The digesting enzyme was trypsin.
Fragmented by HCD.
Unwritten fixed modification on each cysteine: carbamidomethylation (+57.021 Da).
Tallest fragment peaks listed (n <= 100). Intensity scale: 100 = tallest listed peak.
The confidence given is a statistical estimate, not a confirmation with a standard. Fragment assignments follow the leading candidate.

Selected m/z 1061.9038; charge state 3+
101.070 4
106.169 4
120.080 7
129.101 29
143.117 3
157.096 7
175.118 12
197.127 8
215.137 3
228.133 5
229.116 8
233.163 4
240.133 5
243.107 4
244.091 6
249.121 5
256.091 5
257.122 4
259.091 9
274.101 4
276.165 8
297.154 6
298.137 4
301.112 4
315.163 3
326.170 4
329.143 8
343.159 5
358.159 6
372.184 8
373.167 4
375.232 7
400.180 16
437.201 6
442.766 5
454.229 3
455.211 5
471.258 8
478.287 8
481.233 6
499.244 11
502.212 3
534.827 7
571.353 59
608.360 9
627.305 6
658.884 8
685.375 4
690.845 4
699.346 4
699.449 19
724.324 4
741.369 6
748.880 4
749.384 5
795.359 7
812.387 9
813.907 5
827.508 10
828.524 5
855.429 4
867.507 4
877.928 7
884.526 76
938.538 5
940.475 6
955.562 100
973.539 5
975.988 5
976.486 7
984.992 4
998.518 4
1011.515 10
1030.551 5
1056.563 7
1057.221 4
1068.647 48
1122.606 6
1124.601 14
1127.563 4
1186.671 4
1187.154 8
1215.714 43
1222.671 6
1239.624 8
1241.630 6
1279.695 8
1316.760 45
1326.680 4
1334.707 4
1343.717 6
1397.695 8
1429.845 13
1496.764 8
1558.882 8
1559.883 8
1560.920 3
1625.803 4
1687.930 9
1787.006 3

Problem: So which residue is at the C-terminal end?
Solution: Arginine [R].

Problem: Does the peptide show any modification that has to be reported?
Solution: No, none.

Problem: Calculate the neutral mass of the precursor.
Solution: 3182.690 Da, which is the difference m/z − 1.00728 multiplied by 3.

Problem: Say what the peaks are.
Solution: 101.070 is Q immonium | 120.080 is F immonium | 129.101 is a2 | 157.096 is b2 | 175.118 is y1 | 197.127 is PV internal | 215.137 is LT internal | 228.133 is VQ internal | 229.116 is ID internal | 243.107 is QN internal | 244.091 is GDA internal | 249.121 is TF internal | 256.091 is DSA-H2O internal | 257.122 is AGQ internal | 259.091 is EE internal | 274.101 is DSA internal | 276.165 is y2 | 329.143 is b4 | 343.159 is VGDA internal | 358.159 is VEE internal | 372.184 is a5 | 373.167 is DSAV internal | 375.232 is y3 | 400.180 is b5 | 442.766 is y8^2+ | 478.287 is y9^2+ | 481.233 is b6-H2O | 499.244 is b6 | 534.827 is y10^2+ | 571.353 is y5 | 608.360 is y11^2+ | 627.305 is b7 | 658.884 is y12^2+ | 699.346 is b15^2+ | 699.449 is y6 | 724.324 is b8-NH3 | 748.880 is b16^2+ | 749.384 is b16^2+ isotope | 795.359 is b9-NH3 | 812.387 is b9 | 827.508 is y7 | 867.507 is y8-NH3 | 877.928 is b18^2+ | 884.526 is y8 | 938.538 is y9-NH3 | 940.475 is b10 | 955.562 is y9 | 975.988 is b20-H2O^2+ | 976.486 is b20-NH3^2+ | 984.992 is b20^2+ | 1011.515 is b11 | 1030.551 is y19^2+ | 1068.647 is y10 | 1122.606 is y21^2+ | 1124.601 is b12 | 1215.714 is y11 | 1239.624 is b13 | 1316.760 is y12 | 1334.707 is y25-NH3^2+ | 1397.695 is b15 | 1429.845 is y13 | 1496.764 is b16 | 1558.882 is y14 | 1559.883 is y14 isotope | 1625.803 is b17 | 1687.930 is y15 | 1787.006 is y16

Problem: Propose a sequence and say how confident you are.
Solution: GVGDAVQNAKAIDSAVEELTFIAGQKPVVTR [confident, 99%]